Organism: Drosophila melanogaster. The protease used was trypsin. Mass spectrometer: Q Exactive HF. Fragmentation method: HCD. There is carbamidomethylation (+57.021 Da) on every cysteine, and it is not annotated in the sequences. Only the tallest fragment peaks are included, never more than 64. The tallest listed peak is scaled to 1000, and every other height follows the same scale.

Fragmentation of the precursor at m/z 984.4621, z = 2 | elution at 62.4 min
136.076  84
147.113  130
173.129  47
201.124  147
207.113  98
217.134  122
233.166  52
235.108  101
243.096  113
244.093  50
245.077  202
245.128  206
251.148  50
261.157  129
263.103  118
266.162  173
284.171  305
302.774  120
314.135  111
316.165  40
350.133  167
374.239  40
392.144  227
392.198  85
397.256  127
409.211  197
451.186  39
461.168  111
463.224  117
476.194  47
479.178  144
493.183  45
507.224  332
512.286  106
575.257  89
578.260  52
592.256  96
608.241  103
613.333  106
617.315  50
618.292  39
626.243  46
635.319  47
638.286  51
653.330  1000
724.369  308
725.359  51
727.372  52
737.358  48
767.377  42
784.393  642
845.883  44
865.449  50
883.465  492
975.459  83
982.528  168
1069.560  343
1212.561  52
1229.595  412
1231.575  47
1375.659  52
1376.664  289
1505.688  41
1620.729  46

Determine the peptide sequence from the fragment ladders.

Precursor m/z = 984.4621, charge = 2+, neutral mass = 1966.910 Da.

The y series is read from the C-terminus and starts from water plus a proton (19.018):
y1 147.113: +128.095 = K
y2 284.171: +137.058 = H
y3 397.256: +113.085 = L/I
y4 512.286: +115.030 = D
y5 613.333: +101.047 = T
y6 727.372: +114.039 = N
y7 784.393: +57.021 = G
y8 883.465: +99.072 = V
y9 982.528: +99.063 = V
y10 1069.560: +87.032 = S
y11 1229.595: +160.035 = C(+57.02)
y12 1376.664: +147.069 = F
y13 1505.688: +129.024 = E
y14 1620.729: +115.041 = D
Between the last y ion and the whole peptide (MH+): 347.19 = a gap that this step does not resolve

Reading from the N-terminal end, the b series starts at a proton (1.007):
b2 201.124: +200.117 = a gap (could be L/I + S, or T + V, in either order)
b4 463.224: +262.100 = a gap (could be D + F, or M + M, in either order)
b5 592.256: +129.032 = E

The complement of y 1620.729 lies 147.07 from b 201.124: F

The steps fix <200.117>FDEFCSVVGNTDLHK, where a mass stands for residues that they leave open. Read L as L or I.

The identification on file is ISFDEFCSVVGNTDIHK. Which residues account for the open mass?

Gap 200.117 -> IS (200.116)
Calculated mass 1966.909 Da; observed 1966.910 Da.

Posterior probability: 99%
Interpreted peaks: 147.113 y1, 173.129 a2, 201.124 b2, 207.113 int. SF-CO, 235.108 int. SF, 245.077 int. DE, 251.148 int. IH, 263.103 int. FD, 266.162 y2-H2O, 284.171 y2, 350.133 int. SFD, 392.144 int. FDE, 397.256 y3, 463.224 b4, 479.178 int. SFDE, 512.286 y4, 592.256 b5, 613.333 y5, 727.372 y6, 767.377 y7-NH3, 784.393 y7, 865.449 y8-H2O, 883.465 y8, 975.459 parent-H2O²⁺, 982.528 y9, 1069.560 y10, 1212.561 y11-NH3, 1229.595 y11, 1376.664 y12, 1505.688 y13, 1620.729 y14